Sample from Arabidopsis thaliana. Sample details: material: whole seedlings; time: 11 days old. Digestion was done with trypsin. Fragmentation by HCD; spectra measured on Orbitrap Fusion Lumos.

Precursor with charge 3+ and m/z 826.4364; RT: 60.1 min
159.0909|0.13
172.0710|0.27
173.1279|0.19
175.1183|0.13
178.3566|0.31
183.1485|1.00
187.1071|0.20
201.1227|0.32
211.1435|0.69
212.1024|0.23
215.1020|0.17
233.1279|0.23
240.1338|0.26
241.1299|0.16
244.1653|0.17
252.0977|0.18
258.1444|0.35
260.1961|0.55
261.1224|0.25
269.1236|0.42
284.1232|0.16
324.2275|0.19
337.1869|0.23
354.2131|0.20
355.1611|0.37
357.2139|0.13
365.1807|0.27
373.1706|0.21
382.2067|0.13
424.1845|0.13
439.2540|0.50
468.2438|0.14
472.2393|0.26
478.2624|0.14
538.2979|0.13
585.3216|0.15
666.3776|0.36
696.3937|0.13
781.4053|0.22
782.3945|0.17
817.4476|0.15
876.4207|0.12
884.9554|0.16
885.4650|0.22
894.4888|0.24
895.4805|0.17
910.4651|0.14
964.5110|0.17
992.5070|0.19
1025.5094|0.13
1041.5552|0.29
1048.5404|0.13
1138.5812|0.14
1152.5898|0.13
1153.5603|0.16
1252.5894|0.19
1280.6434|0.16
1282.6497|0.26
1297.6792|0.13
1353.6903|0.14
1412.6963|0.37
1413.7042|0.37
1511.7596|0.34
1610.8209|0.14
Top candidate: GNPLLDVSAVVDQQFLDKYDIK
Probability: 99%
PTMs: none | Termini: one end was not made by the enzyme | Order taken from the database: G1-N2, L5-V7, S8-A9, K18-D20, I21-K22
Peaks accounted for:
y_2+ 260.1961
y_5+ 666.3776
y_6+ 781.4053
y_7+ 894.4888
y_8+ 1041.5552
y_10+ 1297.6792
y_11+ 1412.6963
y_12+ 1511.7596
y_13+ 1610.8209
y_15++ 884.9554
y_18++ 1048.5404
b_2+ 172.0710
b_3+ 269.1236
b_4+ 382.2067
y_3-H2O+ 357.2139
y_9-NH3+ 1152.5898
y_10-NH3+ 1280.6434
b_3-NH3+ 252.0977
b_4-NH3+ 365.1807
b_5-NH3+ 478.2624
a_3+ 241.1299
a_4+ 354.2131
int VSA-H2O 240.1338
int VSA 258.1444
int PLL 324.2275
int DVSA 373.1706
int PLLD 439.2540
y_15++ M+1 885.4650
y_11+ M+1 1413.7042